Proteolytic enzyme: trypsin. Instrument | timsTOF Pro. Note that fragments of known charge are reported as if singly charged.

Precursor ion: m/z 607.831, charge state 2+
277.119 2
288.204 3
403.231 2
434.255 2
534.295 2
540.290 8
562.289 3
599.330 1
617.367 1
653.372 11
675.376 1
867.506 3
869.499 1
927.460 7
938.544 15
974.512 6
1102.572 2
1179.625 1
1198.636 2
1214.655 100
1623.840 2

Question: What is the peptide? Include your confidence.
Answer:
- FEAK(+86.04)IHDLR, 0.90

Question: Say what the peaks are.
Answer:
- 288.204: y2+
- 403.231: y3+
- 540.290: y4+
- 653.372: y5+
- 867.506: y6+
- 434.255: y6++
- 938.544: y7+
- 534.295: y8++
- 277.119: b2+
- 562.289: b4+
- 675.376: b5+
- 927.460: b7+
- 1214.655: precursor+

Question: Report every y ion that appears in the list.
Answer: y2, y3, y4, y5, y6, y7 and y8.

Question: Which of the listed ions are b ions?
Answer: b2, b4, b5 and b7.

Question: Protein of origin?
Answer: Disks large homolog 2 (Dlg2, Q91XM9), residues 508 to 516; the same sequence is also encoded elsewhere (other genes: 2).